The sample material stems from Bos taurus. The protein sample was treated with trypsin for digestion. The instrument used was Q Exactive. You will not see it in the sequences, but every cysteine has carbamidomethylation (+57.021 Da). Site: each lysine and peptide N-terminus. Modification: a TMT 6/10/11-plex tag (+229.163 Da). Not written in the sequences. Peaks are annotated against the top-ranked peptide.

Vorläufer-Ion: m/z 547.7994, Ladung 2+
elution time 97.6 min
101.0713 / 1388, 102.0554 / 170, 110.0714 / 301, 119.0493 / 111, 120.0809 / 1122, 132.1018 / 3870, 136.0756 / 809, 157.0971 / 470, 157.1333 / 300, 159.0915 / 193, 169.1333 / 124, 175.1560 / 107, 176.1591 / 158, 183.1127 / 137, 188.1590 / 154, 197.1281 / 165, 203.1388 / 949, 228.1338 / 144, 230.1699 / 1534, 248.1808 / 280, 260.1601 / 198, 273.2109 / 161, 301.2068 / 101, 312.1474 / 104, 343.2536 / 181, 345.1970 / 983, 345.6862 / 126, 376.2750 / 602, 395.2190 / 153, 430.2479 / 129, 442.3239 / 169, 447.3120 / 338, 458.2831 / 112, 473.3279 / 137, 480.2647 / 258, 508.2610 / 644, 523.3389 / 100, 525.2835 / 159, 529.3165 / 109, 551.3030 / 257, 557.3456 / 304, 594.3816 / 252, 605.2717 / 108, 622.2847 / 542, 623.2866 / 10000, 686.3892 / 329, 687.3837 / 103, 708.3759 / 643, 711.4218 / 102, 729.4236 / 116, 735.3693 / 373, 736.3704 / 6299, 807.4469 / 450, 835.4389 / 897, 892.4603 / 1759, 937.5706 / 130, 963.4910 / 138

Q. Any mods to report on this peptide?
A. No modification to report.

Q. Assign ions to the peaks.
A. 132.1018 [y1]; 203.1388 [y2]; 260.1601 [y3]; 345.1970 [b1]; 508.2610 [b2]; 623.2866 [b3]; 736.3704 [b4]; 835.4389 [b5]; 892.4603 [b6]; 963.4910 [b7]; 605.2717 [b3-18]; 480.2647 [a2]; 708.3759 [a4]; 807.4469 [a5]; 157.0971 [int(VG)]; 228.1338 [int(VGA)]; 136.0756 [imm Y]; 230.1699 [tag ion]

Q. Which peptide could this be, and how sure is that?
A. DYDLVGAL (0.99)

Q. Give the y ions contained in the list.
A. y1, y2 and y3.